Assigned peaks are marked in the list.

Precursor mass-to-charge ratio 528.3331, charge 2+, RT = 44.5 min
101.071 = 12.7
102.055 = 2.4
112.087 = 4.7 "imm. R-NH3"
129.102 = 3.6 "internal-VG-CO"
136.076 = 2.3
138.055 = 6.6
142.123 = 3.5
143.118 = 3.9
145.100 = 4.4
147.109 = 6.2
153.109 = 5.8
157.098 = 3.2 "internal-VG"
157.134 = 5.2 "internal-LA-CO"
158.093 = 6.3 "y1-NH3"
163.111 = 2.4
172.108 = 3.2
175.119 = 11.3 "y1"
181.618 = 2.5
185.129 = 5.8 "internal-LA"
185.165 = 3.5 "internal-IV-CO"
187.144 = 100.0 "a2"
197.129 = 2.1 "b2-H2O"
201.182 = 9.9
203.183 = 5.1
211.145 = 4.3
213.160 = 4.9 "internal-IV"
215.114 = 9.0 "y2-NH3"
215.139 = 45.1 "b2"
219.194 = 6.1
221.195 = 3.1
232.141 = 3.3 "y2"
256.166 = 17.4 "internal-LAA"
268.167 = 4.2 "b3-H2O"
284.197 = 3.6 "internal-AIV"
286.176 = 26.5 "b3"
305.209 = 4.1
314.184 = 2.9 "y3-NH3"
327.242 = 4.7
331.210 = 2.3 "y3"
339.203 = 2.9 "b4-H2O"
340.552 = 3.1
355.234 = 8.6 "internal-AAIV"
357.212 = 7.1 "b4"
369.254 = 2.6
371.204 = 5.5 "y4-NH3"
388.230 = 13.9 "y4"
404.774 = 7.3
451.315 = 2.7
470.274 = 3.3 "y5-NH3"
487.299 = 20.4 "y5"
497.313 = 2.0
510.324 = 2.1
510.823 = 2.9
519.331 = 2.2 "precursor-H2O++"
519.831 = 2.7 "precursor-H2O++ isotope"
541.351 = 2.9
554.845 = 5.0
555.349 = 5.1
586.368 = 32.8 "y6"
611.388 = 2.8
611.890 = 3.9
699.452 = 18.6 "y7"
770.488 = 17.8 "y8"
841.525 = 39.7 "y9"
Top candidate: TLAAIVVGVGR
Confidence: secure
Next best: none close
PTMs: none; Formula: C47H86N14O13; Share of listed intensity explained: 76%; Measured neutral mass: 1054.652 Da

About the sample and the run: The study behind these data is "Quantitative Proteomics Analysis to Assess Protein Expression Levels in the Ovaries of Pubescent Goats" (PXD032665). The sample originates from Capra hircus. The sample: strain: Anhui white goat; material: ovary; itraq mix: prepubertal and pubertal ovaries. The peptides come from proteins digested with trypsin. Source instrument: Q Exactive HF.